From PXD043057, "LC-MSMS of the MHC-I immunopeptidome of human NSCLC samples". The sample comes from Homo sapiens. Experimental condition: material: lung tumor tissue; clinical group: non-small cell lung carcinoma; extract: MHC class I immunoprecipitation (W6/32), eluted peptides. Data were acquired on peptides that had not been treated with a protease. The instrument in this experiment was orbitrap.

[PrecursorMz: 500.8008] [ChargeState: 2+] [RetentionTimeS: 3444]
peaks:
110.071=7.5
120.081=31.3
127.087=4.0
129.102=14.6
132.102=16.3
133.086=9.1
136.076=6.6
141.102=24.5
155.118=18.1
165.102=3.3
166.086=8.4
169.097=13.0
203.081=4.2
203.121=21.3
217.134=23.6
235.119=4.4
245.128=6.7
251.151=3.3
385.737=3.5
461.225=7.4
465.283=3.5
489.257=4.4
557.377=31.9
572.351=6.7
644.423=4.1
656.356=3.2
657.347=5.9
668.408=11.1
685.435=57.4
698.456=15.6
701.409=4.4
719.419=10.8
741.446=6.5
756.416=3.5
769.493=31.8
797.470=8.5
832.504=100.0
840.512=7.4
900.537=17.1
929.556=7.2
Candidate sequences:
1) APFQGRVLI	0.99
Elemental formula: C47H77N13O11
Theoretical neutral mass: 999.5866 Da
Precursor error: +0.5 ppm
Matched intensity: 59%
Bonds covered: 7 of 8
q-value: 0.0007
Measured neutral mass: 999.587 Da
Residues the ladder does not order: G5-R6
Interpreted peaks:
132.102 → y1
557.377 → y5
685.435 → y6
832.504 → y7
929.556 → y8
465.283 → y8++
169.097 → b2
657.347 → b6
756.416 → b7
668.408 → y6-NH3
141.102 → a2
217.134 → internal PF-CO
245.128 → internal PF
489.257 → internal FQGR
120.081 → imm(F)
Probably co-isolated: VMAPRTVLL [z=2] - b6 656.356, y6 698.456, y7 769.493, y8 900.537